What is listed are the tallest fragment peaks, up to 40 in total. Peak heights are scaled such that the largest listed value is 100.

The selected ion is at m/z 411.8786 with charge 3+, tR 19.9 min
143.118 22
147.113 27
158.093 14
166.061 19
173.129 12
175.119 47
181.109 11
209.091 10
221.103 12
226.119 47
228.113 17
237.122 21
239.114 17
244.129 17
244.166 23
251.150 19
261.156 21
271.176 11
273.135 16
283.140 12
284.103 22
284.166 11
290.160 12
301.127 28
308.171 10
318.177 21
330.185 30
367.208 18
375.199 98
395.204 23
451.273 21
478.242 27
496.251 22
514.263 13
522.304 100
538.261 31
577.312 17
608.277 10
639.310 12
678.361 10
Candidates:
1. SGLHTVTYGGNK (confidence 0.99)
Theoretical neutral mass: 1232.6149 Da | Precursor error: -0.8 ppm | Share of listed intensity explained: 38% | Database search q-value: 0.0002 | Taxon: Madurella mycetomatis | Measured neutral mass: 1232.614 Da | Specificity: one end was not made by the enzyme | Order not shown by the fragments: S1-H4
Peak annotations: {"y1": 147.113, "y2-NH3": 244.129, "y2": 261.156, "int. GLH": 308.171, "y3": 318.177, "a4": 367.208, "y4": 375.199, "b4": 395.204, "b5-H2O": 478.242, "b5": 496.251, "y5": 538.261, "b6-H2O": 577.312, "y6": 639.310, "b7-H2O": 678.361}

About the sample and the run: Derived from Madurella mycetomatis. Madurella mycetomatis grain formation was studied in a Galleria mellonella larval infection model by transcriptomics. Sample conditions: strain: MM55; material: mycelia; treatment: iron limitation; time: 7 days; medium: iron-deplete yeast nitrogen base with glucose and glutamine, pH 6.5; extract: SDS lysate, FASP tryptic digest. Protein cleavage by trypsin. Which instrument and fragmentation? Q Exactive and HCD.